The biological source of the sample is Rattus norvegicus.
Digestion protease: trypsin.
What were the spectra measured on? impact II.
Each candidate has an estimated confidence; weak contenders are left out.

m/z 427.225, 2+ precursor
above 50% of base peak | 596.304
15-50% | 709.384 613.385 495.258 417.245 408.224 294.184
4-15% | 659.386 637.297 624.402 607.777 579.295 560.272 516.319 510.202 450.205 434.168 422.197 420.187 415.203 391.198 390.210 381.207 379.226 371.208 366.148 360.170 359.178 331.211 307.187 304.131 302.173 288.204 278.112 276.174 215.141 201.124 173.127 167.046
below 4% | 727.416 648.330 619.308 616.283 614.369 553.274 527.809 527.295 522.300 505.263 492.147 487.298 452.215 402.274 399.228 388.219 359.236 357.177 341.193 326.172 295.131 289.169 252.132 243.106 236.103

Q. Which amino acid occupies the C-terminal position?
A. K, that is, lysine.

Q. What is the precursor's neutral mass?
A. Applying (m/z − 1.00728) × 2 yields 852.435 Da.

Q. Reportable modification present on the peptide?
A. No modification to report.

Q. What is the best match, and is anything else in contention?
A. GSLTSNFK (prob. 99%)

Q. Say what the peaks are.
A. 596.304 y5 | 495.258 y4 | 709.384 y6 | 408.224 y3 | 294.184 y2 | 173.127 internal-SL-CO | 201.124 internal-SL | 302.173 internal-SLT | 391.198 y3-NH3 | 215.141 internal-LT | 276.174 y2-H2O | 560.272 b6

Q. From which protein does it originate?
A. Fibrinogen alpha chain (Fga, P06399), residues 469 to 476 (shared; other genes: 1).

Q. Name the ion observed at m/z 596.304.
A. What appears at m/z 596.304 is y5, namely the last 5 residues (TSNFK), charge 1+.

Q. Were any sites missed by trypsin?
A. The peptide contains none.